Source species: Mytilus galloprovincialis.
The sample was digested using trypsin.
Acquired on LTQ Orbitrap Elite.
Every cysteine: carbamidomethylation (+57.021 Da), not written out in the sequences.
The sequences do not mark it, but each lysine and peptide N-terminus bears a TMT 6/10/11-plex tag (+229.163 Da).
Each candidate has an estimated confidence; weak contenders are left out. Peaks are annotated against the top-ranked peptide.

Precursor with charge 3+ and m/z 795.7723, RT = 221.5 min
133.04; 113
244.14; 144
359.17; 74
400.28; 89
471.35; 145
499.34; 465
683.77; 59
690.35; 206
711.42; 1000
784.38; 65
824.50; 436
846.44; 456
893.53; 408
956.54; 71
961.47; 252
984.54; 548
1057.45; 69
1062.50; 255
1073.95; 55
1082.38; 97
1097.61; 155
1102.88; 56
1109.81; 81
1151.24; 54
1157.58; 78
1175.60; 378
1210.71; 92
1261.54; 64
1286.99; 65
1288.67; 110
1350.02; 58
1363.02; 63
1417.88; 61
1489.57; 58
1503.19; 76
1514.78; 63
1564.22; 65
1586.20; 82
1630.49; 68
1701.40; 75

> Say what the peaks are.
y6: 690.35
y8: 846.44
y9: 961.47
y10: 1062.50
y11: 1175.60
y12: 1288.67
b2: 400.28
b3: 499.34
b5: 711.42
b6: 824.50
b7: 984.54
b8: 1097.61
b9: 1210.71
y2-H2O: 244.14
y3-NH3: 359.17
y11-H2O: 1157.58
a3: 471.35
a7: 956.54
C(cam) immonium: 133.04

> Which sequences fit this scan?
LGVPDICLILTDGVSNINSR (firm)

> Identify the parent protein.
Collagen, type VI, alpha (MGAL_10B022863, A0A8B6H779), residues 2599 to 2618.

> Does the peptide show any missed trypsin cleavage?
None.